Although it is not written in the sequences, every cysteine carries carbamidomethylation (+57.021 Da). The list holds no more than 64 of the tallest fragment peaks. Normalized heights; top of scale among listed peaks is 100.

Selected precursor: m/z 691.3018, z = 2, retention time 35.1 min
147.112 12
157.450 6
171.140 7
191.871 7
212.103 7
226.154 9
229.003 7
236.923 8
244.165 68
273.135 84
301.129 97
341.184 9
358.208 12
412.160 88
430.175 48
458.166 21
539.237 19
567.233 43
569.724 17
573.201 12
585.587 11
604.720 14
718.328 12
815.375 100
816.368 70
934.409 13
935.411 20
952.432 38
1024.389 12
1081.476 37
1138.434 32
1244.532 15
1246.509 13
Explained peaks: 147.112 = y1 +K, 244.165 = y2 +P, 358.208 = y3 +N, 718.328 = y6 +NMD, 815.375 = y7 +P, 952.432 = y8 +H, 1081.476 = y9 +E, 1244.532 = y10 +Y, 301.129 = b2 +HY, 430.175 = b3 +E, 567.233 = b4 +H, 1024.389 = b8, 1138.434 = b9 +N, 569.724 = b9++, 226.154 = y2-H2O, 341.184 = y3-NH3, 934.409 = y8-H2O, 935.411 = y8-NH3, 412.160 = b3-H2O, 273.135 = a2, 539.237 = a4, 212.103 = internal PN
Sequences that fit:
- HYEHPNMDNPK, probability 99%
Chemical formula: C59H84N18O19S | Calculated mass: 1380.5881 Da | Mass error: +0.7 ppm | Explained intensity: 82% | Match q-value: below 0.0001 | Taxon: Bdellovibrio bacteriovorus

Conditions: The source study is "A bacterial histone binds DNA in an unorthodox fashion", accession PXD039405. Conditions of this sample: organism: Bdellovibrio bacteriovorus; material: cells; extract: whole cell extract; method: Q Exactive, HCD, 120 min gradient. Proteins were cut into peptides with trypsin. The fragments were produced by HCD.